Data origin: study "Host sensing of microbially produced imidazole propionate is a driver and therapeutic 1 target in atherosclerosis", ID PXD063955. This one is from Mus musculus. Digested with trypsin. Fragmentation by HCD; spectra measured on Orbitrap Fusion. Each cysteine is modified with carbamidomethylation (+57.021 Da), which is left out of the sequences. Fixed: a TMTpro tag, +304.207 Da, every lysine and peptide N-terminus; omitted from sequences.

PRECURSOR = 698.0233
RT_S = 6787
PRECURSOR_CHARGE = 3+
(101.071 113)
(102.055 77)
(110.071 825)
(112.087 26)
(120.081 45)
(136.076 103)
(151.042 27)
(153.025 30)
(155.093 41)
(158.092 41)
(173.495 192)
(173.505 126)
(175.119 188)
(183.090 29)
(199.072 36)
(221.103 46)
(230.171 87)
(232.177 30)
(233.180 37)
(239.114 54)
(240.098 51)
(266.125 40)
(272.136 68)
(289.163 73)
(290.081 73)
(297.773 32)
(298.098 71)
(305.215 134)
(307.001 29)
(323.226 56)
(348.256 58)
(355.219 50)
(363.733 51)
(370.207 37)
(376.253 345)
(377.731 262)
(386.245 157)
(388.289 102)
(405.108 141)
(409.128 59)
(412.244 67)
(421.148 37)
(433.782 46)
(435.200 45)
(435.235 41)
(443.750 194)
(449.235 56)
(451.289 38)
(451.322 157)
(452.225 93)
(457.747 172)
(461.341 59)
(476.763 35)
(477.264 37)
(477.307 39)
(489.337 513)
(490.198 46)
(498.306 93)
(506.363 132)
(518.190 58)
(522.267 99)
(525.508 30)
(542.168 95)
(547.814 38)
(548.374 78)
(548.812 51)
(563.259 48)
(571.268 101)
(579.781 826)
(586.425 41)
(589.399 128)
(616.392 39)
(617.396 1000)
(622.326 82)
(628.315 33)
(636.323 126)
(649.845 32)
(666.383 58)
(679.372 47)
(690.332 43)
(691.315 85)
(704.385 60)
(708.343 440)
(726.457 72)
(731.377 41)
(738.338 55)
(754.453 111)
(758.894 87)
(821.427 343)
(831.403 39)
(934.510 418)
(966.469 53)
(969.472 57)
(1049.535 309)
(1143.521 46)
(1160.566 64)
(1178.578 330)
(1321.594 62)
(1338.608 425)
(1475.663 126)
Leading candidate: ALQHCEDLIQQYNR [99%]
Elemental formula: C83[13C]7H143N25[15N]2O28S
Share of listed intensity explained: 73%
Protein's organism: Mus musculus
Precursor neutral mass: 2091.048 Da
Stretches of unproven order: none
Assigned peaks:
Q immonium	101.07
E immonium	102.06
H immonium	110.07
R-17 immonium	112.09
Y immonium	136.08
y1-17	158.09
y1	175.12
internal QH	266.13
y2-17	272.14
y2	289.16
internal CE	290.08
internal HC	298.10
tag ion	305.22
a1	348.26
internal IQQ	370.21
b1	376.25
b4(2+)	377.73
internal CED	405.11
y3-17	435.20
b5-17(2+)	449.24
y3	452.23
b5(2+)	457.75
a2	461.34
b2	489.34
internal CEDL	518.19
b6(2+)	522.27
internal HCED	542.17
y4-17	563.26
b7-17(2+)	571.27
b7(2+)	579.78
a3	589.40
b3	617.40
b8(2+)	636.32
y5-17	691.32
y5	708.34
a4	726.46
y11(2+)	738.34
b4	754.45
y6	821.43
y7	934.51
y8	1049.54
y9-18	1160.57
y9	1178.58
y10-17	1321.59
y10	1338.61
y11	1475.66